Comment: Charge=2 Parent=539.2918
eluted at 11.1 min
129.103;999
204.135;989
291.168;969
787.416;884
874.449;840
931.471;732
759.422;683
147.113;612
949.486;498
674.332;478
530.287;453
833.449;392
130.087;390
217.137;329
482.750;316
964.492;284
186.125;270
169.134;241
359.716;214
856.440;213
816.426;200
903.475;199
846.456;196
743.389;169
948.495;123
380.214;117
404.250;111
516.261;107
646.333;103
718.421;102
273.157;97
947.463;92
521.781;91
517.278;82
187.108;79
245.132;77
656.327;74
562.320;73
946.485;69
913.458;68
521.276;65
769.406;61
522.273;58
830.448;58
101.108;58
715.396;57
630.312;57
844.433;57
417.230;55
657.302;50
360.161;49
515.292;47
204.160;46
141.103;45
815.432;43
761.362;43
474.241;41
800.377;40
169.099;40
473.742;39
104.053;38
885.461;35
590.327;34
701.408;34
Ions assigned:
y1: 147.113
y2: 204.135
y3: 291.168
y4: 404.250
y6: 562.320
y7: 718.421
y7 2+: 359.716
y8: 833.449
y8 2+: 417.230
y9: 964.492
y9 2+: 482.750
b2: 245.132
b3: 360.161
b4: 516.261
b6: 674.332
b7: 787.416
b8: 874.449
b9: 931.471
y1-H2O: 129.103
y1-NH3: 130.087
y2-H2O: 186.125
y2-NH3: 187.108
y3-H2O: 273.157
y8-NH3: 816.426
y9-H2O: 946.485
y9-NH3: 947.463
y9-H2O 2+: 473.742
y9-NH3 2+: 474.241
b6-H2O: 656.327
b6-NH3: 657.302
b7-H2O: 769.406
b8-H2O: 856.440
b9-H2O: 913.458
a2: 217.137
a6: 646.333
a7: 759.422
a8: 846.456
a9: 903.475
precursor-H2O 2+: 530.287
K immonium: 101.108
M immonium: 104.053
Possible sequences:
  LMDRGTISGK (confident)
Explained intensity: 85%
Cleavages seen: 8 of 9
From protein: Aspartyl/glutamyl-tRNA(Asn/Gln) amidotransferase subunit B (gatB, A0A6N7IR52)
Protein positions: 382-391

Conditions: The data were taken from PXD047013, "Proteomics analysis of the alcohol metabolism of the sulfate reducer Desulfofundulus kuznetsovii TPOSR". The biological source of the sample is Desulfofundulus sp. TPOSR. The sample: strain: TPOSR (DSM 110707); genome: GCF_011393055.1; material: cells; treatment: lactate (20 mM) as electron donor; time: mid-exponential phase. Cleaved with trypsin. MS/MS on Orbitrap Exploris 480, fragmentation by HCD.